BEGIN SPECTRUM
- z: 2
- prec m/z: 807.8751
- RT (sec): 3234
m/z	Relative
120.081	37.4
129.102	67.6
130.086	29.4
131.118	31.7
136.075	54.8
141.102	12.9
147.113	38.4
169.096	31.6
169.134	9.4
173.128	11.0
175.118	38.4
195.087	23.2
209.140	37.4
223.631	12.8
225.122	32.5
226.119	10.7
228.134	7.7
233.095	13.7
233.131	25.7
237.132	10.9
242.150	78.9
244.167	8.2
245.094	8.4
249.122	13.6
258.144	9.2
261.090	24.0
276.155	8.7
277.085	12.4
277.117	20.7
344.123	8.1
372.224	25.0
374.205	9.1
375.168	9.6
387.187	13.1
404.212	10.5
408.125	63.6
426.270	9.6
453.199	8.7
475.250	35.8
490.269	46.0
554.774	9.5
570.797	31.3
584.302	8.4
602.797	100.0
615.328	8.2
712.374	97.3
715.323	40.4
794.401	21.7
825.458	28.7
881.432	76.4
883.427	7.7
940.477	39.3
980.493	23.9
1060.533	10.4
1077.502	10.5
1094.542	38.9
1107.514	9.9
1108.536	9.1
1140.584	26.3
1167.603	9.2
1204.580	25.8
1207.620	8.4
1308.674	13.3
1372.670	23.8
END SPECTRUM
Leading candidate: MEM[+15.9949]INVSGYVAQEK [65%]; or M[+15.9949]EMINVSGYVAQEK [35%]
From protein: Lon protease homolog, mitochondrial (Lonp1, Q8CGK3) | Residues: 642-655 | Taxon: Mus musculus
Fragment matches, taking the likeliest candidate: [(129.10, "y1-H2O"), (130.09, "y1-NH3"), (136.08, "imm(Y)"), (147.11, "y1"), (233.10, "a2"), (258.14, "y2-H2O"), (261.09, "b2"), (276.16, "y2"), (344.12, "b3-CH4SO"), (375.17, "internal M[+15.9949]IN"), (387.19, "y3-NH3"), (404.21, "y3"), (408.13, "b3"), (475.25, "y4"), (794.40, "y7"), (881.43, "y8"), (980.49, "y9"), (1094.54, "y10"), (1207.62, "y11")]

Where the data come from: Derived from Mus musculus. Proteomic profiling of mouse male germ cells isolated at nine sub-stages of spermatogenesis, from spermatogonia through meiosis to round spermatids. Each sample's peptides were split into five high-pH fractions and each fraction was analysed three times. For digestion, trypsin was used. Recorded with HCD fragmentation (instrument: Q Exactive HF).